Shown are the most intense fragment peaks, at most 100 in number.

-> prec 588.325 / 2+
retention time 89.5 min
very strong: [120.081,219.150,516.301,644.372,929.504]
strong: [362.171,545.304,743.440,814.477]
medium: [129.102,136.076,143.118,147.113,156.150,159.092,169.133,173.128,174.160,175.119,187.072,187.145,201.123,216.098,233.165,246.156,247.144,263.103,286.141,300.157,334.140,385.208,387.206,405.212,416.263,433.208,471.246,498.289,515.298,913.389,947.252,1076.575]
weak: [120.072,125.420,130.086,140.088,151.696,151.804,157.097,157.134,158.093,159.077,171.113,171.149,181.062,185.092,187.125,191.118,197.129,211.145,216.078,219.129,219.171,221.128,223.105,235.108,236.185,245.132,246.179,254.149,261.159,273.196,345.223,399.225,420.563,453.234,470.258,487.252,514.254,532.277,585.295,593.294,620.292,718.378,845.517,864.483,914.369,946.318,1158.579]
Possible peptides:
1) VFDAVVEAVAR | 0.99
PTMs: none; Molecular formula: C53H86N14O16; Bond coverage: 10 of 10; Precursor neutral mass: 1174.635 Da
Peak annotations:
* 120.081 = immonium F
* 143.118 = int. AV-CO
* 158.093 = y1-NH3
* 159.077 = int. DA-CO
* 171.113 = int. AV
* 175.119 = y1
* 187.072 = int. DA
* 219.150 = a2
* 235.108 = int. FD-CO
* 246.156 = y2
* 247.144 = b2
* 263.103 = int. FD
* 286.141 = int. DAV
* 300.157 = int. VEA
* 334.140 = int. FDA
* 345.223 = y3
* 362.171 = b3
* 385.208 = int. DAVV
* 399.225 = int. AVVE
* 405.212 = a4
* 416.263 = y4
* 433.208 = b4
* 532.277 = b5
* 545.304 = y5
* 644.372 = y6
* 743.440 = y7
* 814.477 = y8
* 929.504 = y9
* 1076.575 = y10

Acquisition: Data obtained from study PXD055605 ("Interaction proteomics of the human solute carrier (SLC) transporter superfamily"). Biological source: Homo sapiens. Sample details: strain: HEK 293 Jump In T-REx; material: cells; genotype: overexpression of strep-HA-tagged SLC15A3; treatment: doxycycline induction; dose: 1 µg/mL doxycycline; time: 24 h induction; medium: high-glucose DMEM with 10% FBS; extract: StrepTactin affinity purification. Peptides were produced with trypsin as the protease. MS/MS on Q Exactive, fragmentation by HCD.